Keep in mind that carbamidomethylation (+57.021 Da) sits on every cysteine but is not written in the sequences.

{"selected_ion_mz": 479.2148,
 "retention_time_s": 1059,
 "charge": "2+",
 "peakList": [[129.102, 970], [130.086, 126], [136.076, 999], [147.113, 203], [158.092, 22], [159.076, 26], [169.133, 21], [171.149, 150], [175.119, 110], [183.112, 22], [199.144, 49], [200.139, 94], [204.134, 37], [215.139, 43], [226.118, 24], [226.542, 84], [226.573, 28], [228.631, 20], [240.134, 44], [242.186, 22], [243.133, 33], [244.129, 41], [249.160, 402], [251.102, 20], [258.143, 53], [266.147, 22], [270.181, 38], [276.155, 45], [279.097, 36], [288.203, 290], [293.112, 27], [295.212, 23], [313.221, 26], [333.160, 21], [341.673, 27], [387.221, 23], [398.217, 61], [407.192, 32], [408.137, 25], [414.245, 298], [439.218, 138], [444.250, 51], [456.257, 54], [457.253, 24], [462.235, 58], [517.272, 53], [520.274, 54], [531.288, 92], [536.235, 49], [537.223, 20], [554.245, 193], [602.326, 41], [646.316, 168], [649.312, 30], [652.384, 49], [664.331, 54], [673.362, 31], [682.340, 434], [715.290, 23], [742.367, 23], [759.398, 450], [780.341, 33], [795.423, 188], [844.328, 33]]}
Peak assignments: y1 147.113, y2 276.155, y3 439.218, y5 715.290, y6 844.328, b2 243.133, y1-H2O 129.102, y1-NH3 130.086, y2-H2O 258.143, y6-CH4SO 780.341, a2 215.139, Imm-Y 136.076
Call: IEEM(ox)YEK, high, 99%
Monoisotopic mass: 956.4161 Da
Bonds covered: 5 of 6
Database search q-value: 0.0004
Likely interfering peptide: YLKDYEK, charge 2, m/z 479.75; its peaks: b4 520.274, y4 554.245, y5 682.340, y6 795.423

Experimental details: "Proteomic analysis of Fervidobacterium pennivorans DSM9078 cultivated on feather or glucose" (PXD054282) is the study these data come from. Sample organism: Fervidobacterium pennivorans DSM 9078. The study asks which enzymes the thermophilic anaerobe Fervidobacterium pennivorans DSM 9078 uses to degrade chicken feather keratin. Cells were grown with feather or glucose as the sole carbon source, and both the cellular proteome and the exoproteome were analysed by label-free shotgun proteomics. Recorded for this sample: strain: DSM 9078; genome: CP003260. Peptides were generated by digestion with trypsin. MS/MS acquired on Orbitrap Exploris 480.